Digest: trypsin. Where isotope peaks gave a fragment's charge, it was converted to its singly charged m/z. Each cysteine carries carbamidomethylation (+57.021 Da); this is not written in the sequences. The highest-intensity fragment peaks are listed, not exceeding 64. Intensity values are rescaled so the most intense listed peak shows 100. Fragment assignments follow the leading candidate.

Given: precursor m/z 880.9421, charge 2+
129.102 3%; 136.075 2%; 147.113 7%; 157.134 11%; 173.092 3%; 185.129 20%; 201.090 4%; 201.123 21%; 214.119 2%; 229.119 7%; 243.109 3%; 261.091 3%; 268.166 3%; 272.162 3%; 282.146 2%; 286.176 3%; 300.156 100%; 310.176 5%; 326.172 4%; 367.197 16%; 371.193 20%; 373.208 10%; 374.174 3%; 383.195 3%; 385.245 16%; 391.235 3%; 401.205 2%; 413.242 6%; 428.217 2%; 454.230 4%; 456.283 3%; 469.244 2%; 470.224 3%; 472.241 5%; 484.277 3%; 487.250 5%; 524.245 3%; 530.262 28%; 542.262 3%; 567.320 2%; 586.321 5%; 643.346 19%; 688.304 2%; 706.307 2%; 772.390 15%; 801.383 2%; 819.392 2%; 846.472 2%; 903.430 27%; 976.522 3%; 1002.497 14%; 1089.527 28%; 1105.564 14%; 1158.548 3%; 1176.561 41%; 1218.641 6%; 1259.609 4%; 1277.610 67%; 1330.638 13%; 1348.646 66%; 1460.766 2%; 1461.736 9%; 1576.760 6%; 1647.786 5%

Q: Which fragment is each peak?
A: 147.11 y1 +K | 310.18 y2 +Y | 367.20 y3 +G | 530.26 y4 +Y | 643.35 y5 +L | 772.39 y6 +E | 903.43 y7 +M | 1002.50 y8 +V | 1089.53 y9 +S | 1176.56 y10 +S | 1277.61 y11 +T | 1348.65 y12 +A | 1461.74 y13 +I | 1576.76 y14 +D | 1647.79 y15 +A | 185.13 b2 +IA | 300.16 b3 +D | 413.24 b4 +I | 484.28 b5 +A | 129.10 y1-H2O | 1158.55 y10-H2O | 1259.61 y11-H2O | 1330.64 y12-H2O | 282.15 b3-H2O | 567.32 b6-H2O | 157.13 a2 | 272.16 a3 | 385.25 a4 | 456.28 a5 | 173.09 int. AT | 201.12 int. DI-CO | 229.12 int. DI | 261.09 int. ME | 268.17 int. IAT-H2O | 286.18 int. IAT | 371.19 int. ADIA | 373.21 int. IATS | 374.17 int. MEL | 401.21 int. DIAT | 136.08 imm Y

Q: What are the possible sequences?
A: IADIATSSVMELYGYK
Estimated probability: 99%
Close rivals: none